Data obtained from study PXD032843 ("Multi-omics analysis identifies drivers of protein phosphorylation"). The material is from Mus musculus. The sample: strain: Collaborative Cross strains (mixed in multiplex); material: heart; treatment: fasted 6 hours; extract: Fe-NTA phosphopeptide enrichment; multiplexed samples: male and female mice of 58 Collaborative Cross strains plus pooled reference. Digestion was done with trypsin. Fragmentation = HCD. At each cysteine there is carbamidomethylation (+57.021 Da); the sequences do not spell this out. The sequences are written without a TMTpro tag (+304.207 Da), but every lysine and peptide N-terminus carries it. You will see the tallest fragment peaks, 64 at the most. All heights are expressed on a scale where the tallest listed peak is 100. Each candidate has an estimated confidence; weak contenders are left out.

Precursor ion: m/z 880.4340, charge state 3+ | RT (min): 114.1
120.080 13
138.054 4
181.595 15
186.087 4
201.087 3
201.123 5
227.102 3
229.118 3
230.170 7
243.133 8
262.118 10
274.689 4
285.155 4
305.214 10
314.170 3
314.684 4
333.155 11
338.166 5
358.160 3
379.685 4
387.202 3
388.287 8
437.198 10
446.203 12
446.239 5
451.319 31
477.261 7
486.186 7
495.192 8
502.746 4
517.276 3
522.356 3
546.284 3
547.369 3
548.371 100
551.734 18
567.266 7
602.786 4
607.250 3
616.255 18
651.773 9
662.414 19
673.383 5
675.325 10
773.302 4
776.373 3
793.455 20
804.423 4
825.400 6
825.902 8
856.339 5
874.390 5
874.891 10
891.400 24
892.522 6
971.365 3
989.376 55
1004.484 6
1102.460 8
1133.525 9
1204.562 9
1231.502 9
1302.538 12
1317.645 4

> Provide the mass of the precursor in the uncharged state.
Neutral mass = 3 × (m/z − 1.00728) = 2638.280 Da.

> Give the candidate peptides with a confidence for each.
GDS(ph)ETDLEALFNAVMNPK (0.99)

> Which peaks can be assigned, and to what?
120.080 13 F immonium
138.054 4 ?
181.595 15 ?
186.087 4 int. NA
201.087 3 int. EA
201.123 5 int. DL-CO
227.102 3 ?
229.118 3 int. DL
230.170 7 ?
243.133 8 int. LE
262.118 10 int. FN
274.689 4 y2 2+
285.155 4 int. NAV
305.214 10 whole tag
314.170 3 int. LEA
314.684 4 ?
333.155 11 int. FNA
338.166 5 ?
358.160 3 int. DLE
379.685 4 ?
387.202 3 ?
388.287 8 ?
437.198 10 ?
446.203 12 ?
446.239 5 int. ALFN
451.319 31 y1
477.261 7 b2
486.186 7 ?
495.192 8 ?
502.746 4 ?
517.276 3 ?
522.356 3 ?
546.284 3 b3-H3PO4
547.369 3 ?
548.371 100 y2
551.734 18 ?
567.266 7 ?
602.786 4 ?
607.250 3 ?
616.255 18 ?
651.773 9 ?
662.414 19 y3
673.383 5 ?
675.325 10 b4-H3PO4
773.302 4 b4
776.373 3 b5-H3PO4
793.455 20 y4
804.423 4 ?
825.400 6 ?
825.902 8 ?
856.339 5 b5-H2O
874.390 5 ?
874.891 10 ?
891.400 24 b6-H3PO4
892.522 6 y5
971.365 3 b6-H2O
989.376 55 b6
1004.484 6 b7-H3PO4
1102.460 8 b7
1133.525 9 b8-H3PO4
1204.562 9 b9-H3PO4
1231.502 9 b8
1302.538 12 b9
1317.645 4 b10-H3PO4

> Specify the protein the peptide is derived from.
Transcriptional coactivator YAP1 (Yap1, P46938), residues 44 to 61.